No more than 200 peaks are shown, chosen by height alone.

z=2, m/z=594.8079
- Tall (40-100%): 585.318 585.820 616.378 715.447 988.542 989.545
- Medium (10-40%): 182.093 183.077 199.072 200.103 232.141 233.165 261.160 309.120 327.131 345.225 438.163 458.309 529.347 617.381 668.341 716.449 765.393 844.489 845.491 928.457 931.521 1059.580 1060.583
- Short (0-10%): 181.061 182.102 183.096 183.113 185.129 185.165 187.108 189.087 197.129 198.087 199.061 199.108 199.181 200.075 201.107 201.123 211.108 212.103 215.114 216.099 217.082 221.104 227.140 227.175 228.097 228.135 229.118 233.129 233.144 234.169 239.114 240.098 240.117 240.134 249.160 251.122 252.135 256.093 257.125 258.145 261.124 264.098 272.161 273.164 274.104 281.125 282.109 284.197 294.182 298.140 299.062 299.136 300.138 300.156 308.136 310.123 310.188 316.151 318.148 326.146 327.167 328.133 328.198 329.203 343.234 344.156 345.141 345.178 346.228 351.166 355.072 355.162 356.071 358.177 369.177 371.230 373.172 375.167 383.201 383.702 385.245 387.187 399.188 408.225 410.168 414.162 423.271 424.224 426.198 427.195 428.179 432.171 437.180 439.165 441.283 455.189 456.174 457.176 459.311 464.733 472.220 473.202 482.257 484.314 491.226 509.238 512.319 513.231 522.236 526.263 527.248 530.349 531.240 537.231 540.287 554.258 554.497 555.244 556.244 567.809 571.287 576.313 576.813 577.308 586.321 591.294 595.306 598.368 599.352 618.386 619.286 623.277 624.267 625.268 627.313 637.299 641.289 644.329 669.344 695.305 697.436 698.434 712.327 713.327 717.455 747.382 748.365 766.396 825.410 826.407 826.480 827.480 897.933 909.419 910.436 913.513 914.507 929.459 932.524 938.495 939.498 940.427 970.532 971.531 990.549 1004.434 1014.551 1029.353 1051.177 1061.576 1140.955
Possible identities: {"FIYPPYNFK": "good, 90%"}
Calculated monoisotopic mass: 1187.6015 Da
Backbone bonds with an ion: 6 of 8
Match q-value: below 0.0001
From protein: S-adenosylmethionine:tRNA ribosyltransferase-isomerase (queA-2, Q8KCU4)
Taxon: Chlorobaculum tepidum
Peak identities: 294.182 = y2 +FK, 408.225 = y3 +N, 571.287 = y4 +Y, 668.341 = y5 +P, 765.393 = y6 +P, 383.201 = y6 2+, 928.457 = y7 +Y, 464.733 = y7 2+, 261.160 = b2 +FI, 424.224 = b3 +Y, 554.258 = y4-NH3, 748.365 = y6-NH3, 233.165 = a2, 234.169 = a2 iso1, 383.702 = y6 2+ iso1, 669.344 = y5 iso1, 766.396 = y6 iso1, 929.459 = y7 iso1

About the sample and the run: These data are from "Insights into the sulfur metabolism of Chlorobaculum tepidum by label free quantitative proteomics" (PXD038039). Taxon: Chlorobaculum tepidum TLS. Experimental condition: material: whole cell lysate; time: 40 hours post incubation. The proteins were cleaved with trypsin. How were the ions fragmented? By HCD.